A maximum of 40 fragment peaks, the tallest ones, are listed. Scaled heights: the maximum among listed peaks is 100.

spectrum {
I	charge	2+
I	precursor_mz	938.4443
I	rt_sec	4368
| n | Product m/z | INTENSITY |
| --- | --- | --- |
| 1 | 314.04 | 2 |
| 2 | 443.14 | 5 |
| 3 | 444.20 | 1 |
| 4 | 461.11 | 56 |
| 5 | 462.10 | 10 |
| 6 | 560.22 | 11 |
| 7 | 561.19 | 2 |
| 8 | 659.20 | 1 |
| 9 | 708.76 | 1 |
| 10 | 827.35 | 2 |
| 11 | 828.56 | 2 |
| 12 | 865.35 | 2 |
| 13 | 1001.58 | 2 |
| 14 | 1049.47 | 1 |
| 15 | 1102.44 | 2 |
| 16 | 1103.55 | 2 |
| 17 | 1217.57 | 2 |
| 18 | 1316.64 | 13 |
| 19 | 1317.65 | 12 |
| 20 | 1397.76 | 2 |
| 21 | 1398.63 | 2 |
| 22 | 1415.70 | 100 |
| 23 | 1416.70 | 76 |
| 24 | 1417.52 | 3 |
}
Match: KAVADLNDSSTDVVPESE
Match probability: 0.90
Elemental formula: C77H126N20O34 | Calculated monoisotopic mass: 1874.8745 Da | Mass error: -0.3 ppm | Intensity explained: 96% | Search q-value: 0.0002 | Protein match: Uncharacterized protein C12G12.07c (SPAC12G12.07c, Q09871) | Residues: 170-187 | Residues the ladder does not order: K1-D8, S9-T11, P15-E18
Fragment matches: y4+ 461.11 | y5+ +V 560.22 | y10+ 1049.47 | b8+ 827.35 | b11+ +SST 1102.44 | b12+ +D 1217.57 | b13+ +V 1316.64 | b14+ +V 1415.70 | y4-H2O+ 443.14 | b14-H2O+ 1397.76 | b14-NH3+ 1398.63 | y4-H2O+ M+1 444.20 | y4+ M+1 462.10 | y5+ M+1 561.19 | b13+ M+1 1317.65 | b14+ M+1 1416.70

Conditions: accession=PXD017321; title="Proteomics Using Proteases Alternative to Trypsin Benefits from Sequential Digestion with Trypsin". Sample origin: Schizosaccharomyces pombe OY26. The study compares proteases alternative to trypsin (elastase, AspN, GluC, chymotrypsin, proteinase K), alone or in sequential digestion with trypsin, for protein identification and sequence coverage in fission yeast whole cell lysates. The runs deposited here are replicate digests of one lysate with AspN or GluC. Sample conditions: strain: oy26; material: whole cell lysate; extract: in-gel digest with GluC. Peptides were generated by digestion with Glu-C. Instrument and fragmentation method: LTQ Orbitrap Elite, CID. Fragment tolerance: 0.5 m/z.